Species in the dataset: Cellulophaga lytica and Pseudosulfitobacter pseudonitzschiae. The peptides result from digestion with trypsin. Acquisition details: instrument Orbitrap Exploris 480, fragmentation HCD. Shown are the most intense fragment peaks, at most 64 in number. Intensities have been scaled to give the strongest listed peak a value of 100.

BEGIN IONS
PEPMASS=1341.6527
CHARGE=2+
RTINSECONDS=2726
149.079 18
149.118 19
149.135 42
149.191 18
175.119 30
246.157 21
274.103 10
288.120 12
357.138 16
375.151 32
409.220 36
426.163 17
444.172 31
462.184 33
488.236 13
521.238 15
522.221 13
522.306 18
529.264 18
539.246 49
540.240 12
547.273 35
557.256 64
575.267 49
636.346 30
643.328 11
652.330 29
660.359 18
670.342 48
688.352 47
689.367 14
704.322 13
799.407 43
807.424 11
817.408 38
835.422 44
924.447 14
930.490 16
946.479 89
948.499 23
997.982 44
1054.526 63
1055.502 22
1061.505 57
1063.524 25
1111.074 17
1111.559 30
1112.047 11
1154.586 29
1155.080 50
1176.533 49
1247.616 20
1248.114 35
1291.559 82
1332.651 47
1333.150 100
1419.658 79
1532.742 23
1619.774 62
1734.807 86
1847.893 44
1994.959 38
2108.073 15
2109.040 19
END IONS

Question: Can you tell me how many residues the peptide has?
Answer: 23 residues long.

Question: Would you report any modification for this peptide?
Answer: Modifications to report: none.

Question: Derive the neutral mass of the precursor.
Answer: 2681.291 Da, obtained as 2 × (m/z − 1.00728).

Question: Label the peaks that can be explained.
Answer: 175.119 -> y1, 246.157 -> y2, 274.103 -> int. GES, 288.120 -> int. TGE, 357.138 -> b4-18, 375.151 -> b4, 409.220 -> y3, 444.172 -> b5-18, 462.184 -> b5, 522.306 -> y4, 547.273 -> a6, 557.256 -> b6-18, 575.267 -> b6, 636.346 -> y5, 660.359 -> a7, 670.342 -> b7-18, 688.352 -> b7, 799.407 -> y6, 807.424 -> a8, 817.408 -> b8-18, 835.422 -> b8, 924.447 -> y15^2+, 930.490 -> b9-18, 946.479 -> y7, 948.499 -> b9, 997.982 -> y16^2+, 1054.526 -> y17^2+, 1061.505 -> y8, 1063.524 -> b10, 1111.074 -> y18^2+, 1154.586 -> y19^2+, 1155.080 -> y19^2+ isotope, 1176.533 -> y9, 1247.616 -> y21^2+, 1248.114 -> y21^2+ isotope, 1291.559 -> y10, 1332.651 -> parent-18^2+, 1333.150 -> parent-17^2+, 1419.658 -> y11, 1532.742 -> y12, 1619.774 -> y13, 1734.807 -> y14, 1847.893 -> y15, 1994.959 -> y16

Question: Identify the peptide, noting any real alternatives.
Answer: STGESILFIDSLKDDDFYNLYAR [99%]

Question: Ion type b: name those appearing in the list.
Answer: b4, b5, b6, b7, b8, b9 and b10.

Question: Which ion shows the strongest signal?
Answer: m/z: 1333.150 | Ion: parent-17^2+ | Description: the whole peptide after loss of ammonia

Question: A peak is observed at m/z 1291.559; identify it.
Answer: The peak at m/z 1291.559 comes from y10, that is, the last 10 residues (DDDFYNLYAR), charge 1+.